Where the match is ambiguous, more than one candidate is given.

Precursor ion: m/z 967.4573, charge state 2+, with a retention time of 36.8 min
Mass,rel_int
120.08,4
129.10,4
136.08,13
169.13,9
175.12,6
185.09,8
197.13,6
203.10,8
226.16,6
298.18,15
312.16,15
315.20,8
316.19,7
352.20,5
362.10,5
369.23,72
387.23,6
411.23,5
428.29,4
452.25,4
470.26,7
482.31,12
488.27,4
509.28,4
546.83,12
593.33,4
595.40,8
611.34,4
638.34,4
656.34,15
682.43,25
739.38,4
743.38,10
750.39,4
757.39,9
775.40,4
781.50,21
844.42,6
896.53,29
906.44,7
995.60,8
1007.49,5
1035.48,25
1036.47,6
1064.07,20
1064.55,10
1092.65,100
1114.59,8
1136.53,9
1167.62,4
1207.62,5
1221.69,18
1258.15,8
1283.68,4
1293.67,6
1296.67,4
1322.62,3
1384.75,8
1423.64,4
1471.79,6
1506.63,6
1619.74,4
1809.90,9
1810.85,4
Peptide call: MDDLYEYFGRTDLPAK
Confidence: likely
Matched peaks:
120.08  immonium F
129.10  y1-H2O
136.08  immonium Y
298.18  y3-NH3
315.20  y3
362.10  b3
428.29  y4
844.42  y14^2
1167.62  y10
1296.67  y11
1506.63  b12

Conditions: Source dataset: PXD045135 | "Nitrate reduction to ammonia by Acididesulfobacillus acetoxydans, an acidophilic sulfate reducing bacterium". Sample source (organism): Acididesulfobacillus acetoxydans. Proteins were digested with trypsin. Setup: Orbitrap Exploris 480, HCD.